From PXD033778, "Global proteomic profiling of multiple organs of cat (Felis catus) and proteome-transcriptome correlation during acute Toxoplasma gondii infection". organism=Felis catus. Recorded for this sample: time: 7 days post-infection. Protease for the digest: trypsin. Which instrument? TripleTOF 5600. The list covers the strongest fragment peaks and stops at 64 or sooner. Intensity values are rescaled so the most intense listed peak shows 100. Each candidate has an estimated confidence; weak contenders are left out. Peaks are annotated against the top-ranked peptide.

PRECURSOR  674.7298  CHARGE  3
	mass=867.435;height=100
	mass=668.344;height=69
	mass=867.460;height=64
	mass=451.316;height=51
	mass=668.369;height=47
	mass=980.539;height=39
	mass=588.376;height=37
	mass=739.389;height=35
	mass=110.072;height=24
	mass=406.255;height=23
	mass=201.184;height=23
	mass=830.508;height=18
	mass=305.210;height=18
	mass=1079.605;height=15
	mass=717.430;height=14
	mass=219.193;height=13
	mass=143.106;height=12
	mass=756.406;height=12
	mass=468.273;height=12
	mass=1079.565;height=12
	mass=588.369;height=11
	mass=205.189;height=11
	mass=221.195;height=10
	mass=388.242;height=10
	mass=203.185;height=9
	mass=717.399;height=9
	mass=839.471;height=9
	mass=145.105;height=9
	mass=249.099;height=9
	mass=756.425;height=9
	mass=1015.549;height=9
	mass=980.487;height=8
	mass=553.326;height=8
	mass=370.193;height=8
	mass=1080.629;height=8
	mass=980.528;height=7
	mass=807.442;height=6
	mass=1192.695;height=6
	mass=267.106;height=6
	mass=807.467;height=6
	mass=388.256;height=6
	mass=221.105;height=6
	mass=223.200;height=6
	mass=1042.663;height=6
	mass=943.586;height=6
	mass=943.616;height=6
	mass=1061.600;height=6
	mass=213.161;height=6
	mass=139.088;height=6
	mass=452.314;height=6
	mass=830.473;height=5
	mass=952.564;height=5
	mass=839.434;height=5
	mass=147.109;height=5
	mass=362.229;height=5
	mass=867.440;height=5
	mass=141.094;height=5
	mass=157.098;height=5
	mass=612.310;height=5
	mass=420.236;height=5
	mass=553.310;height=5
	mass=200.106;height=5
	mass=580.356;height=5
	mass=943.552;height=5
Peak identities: 451.316 y1 +K[+304.2054] | 588.376 y2 +H | 717.430 y3 +E | 830.508 y4 +I | 943.586 y5 +I | 1042.663 y6 +V | 406.255 b1 +[+304.2054]-T | 553.326 b2 +F | 668.344 b3 +D | 739.389 b4 +A | 867.460 b5 +Q | 980.539 b6 +I | 1079.605 b7 +V | 1192.695 b8 +I | 1061.600 b7-H2O | 213.161 internal IV | 249.099 internal EH-H2O | 267.106 internal EH | 110.072 imm. H | 305.210 intact tag
Likeliest peptide: [+304.2054]-TFDAQIVIIEHK[+304.2054] (0.99)
Modifications: an iTRAQ 8-plex tag on the N-terminus and an iTRAQ 8-plex tag on K12
Chemical formula: C79[13C]14H152N22[15N]2O25
Monoisotopic mass: 2021.1771 Da
Error: -4.7 ppm
Matched intensity: 49%
Bond coverage: 11 of 11
Species: Felis catus
Observed mass: 2021.168 Da
Residues the ladder does not order: none